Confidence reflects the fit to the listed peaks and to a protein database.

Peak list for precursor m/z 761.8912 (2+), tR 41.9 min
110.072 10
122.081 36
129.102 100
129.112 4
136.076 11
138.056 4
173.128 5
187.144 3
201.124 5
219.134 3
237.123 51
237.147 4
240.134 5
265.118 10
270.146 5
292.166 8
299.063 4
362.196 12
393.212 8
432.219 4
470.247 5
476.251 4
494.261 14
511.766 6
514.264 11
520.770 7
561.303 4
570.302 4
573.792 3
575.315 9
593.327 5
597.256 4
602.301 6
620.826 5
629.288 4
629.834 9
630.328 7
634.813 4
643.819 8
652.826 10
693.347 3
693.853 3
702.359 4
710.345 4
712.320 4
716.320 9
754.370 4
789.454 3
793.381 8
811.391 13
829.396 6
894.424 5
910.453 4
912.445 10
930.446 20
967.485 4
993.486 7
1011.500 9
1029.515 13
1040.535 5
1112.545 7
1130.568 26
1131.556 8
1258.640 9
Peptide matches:
  TYKTVTISDHGTVT (very high, 99%)
Mods: none
Theoretical neutral mass: 1521.7675 Da
Error: +0.2 ppm
Share of listed intensity explained: 52%
Bonds covered: 12 of 13
Observed mass: 1521.768 Da
Order not fixed by the main ion series: T1-Y2
Explained peaks: 110.07 [immonium H], 136.08 [immonium Y], 201.12 [y2-H2O], 219.13 [y2], 237.12 [a2], 265.12 [b2], 292.17 [internal-YK], 393.21 [b3], 476.25 [b4-H2O], 494.26 [b4], 514.26 [y5], 573.79 [b10++], 575.32 [b5-H2O], 593.33 [b5], 602.30 [b11++], 620.83 [y12-H2O++], 629.29 [y6], 629.83 [y12++], 643.82 [b12-H2O++], 652.83 [b12++], 693.85 [b13-NH3++], 702.36 [b13++], 716.32 [y7], 789.45 [b7-H2O], 811.39 [y8-H2O], 829.40 [y8], 912.45 [y9-H2O], 930.45 [y9], 1011.50 [y10-H2O], 1029.52 [y10], 1112.55 [y11-H2O], 1130.57 [y11]

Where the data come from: Source species: Homo sapiens. Sample details: material: EBV-transformed B cell line, HLA-DQ peptidome. Protease treatment was omitted before the peptides were measured. For these measurements the instrument was Q Exactive and fragmentation was done by HCD.